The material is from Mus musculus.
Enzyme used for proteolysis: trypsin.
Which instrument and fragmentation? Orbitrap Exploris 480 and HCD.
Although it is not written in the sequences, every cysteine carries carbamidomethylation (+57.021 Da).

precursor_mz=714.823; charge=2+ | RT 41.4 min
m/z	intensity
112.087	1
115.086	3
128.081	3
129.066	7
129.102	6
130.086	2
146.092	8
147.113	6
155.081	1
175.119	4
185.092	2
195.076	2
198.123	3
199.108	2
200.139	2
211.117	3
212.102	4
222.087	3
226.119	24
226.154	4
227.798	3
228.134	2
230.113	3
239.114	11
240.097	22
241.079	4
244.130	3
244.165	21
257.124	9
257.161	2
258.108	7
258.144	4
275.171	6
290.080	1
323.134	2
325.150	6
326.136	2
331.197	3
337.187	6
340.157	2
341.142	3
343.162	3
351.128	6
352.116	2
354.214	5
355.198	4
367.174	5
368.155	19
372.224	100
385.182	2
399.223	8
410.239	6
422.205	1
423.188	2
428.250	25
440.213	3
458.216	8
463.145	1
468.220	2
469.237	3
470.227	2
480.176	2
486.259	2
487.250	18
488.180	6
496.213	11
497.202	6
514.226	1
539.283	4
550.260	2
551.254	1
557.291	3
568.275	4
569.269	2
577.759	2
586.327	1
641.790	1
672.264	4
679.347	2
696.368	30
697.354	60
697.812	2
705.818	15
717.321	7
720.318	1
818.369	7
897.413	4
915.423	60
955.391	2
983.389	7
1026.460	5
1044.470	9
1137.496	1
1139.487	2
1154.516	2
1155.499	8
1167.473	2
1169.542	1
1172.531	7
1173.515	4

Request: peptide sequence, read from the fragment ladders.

The precursor is at m/z 714.823, its charge is 2+, and its neutral mass is 1427.631 Da.

y series (read from the C-terminus; start 19.018, water plus a proton):
y1 147.113: +128.095 = K
y2 244.165: +97.052 = P
y3 331.197: +87.032 = S
y4 428.250: +97.053 = P
y5 557.291: +129.041 = E
y6 717.321: +160.030 = C(+57.02)
y7 818.369: +101.048 = T
y8 915.423: +97.054 = P
y9 1044.470: +129.047 = E
y10 1172.531: +128.061 = Q
Difference between MH+ and the last y ion: 256.11 = possibly Q + Q

Take a proton (1.007) as the start and read the b series from the N-terminus:
b2 257.124: +256.117 = possibly Q + Q
b3 385.182: +128.058 = Q
b4 514.226: +129.044 = E

Combined: {256.117}QEPTCEPSPK. These steps give only the mass of each gap.

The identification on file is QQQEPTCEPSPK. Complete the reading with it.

256.117: QQ, 256.117 by calculation
Its calculated mass is 1427.635 Da, and the precursor gives 1427.631.

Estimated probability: 0.99
Interpreted peaks:
y1 +K: 147.113
y2 +P: 244.165
y3 +S: 331.197
y4 +P: 428.250
y5 +E: 557.291
y6 +C: 717.321
y7 +T: 818.369
y8 +P: 915.423
y8²⁺: 458.216
y9 +E: 1044.470
y10 +Q: 1172.531
b2 +QQ: 257.124
b3 +Q: 385.182
b4 +E: 514.226
y1-H2O: 129.102
y1-NH3: 130.086
y2-H2O: 226.154
y4-H2O: 410.239
y5-H2O: 539.283
y8-H2O: 897.413
y9-H2O: 1026.460
y10-H2O: 1154.516
y10-NH3: 1155.499
y10-H2O²⁺: 577.759
y11-H2O²⁺: 641.790
b2-H2O: 239.114
b2-NH3: 240.097
b3-H2O: 367.174
b3-NH3: 368.155
b4-H2O: 496.213
b4-NH3: 497.202
b8-H2O: 983.389
b10-H2O: 1167.473
precursor-H2O²⁺: 705.818
int(PS): 185.092
int(PT): 199.108
int(QE-CO): 230.113
int(QE): 258.108
int(CE): 290.080
int(EPTC): 488.180
int(PTCEPS): 672.264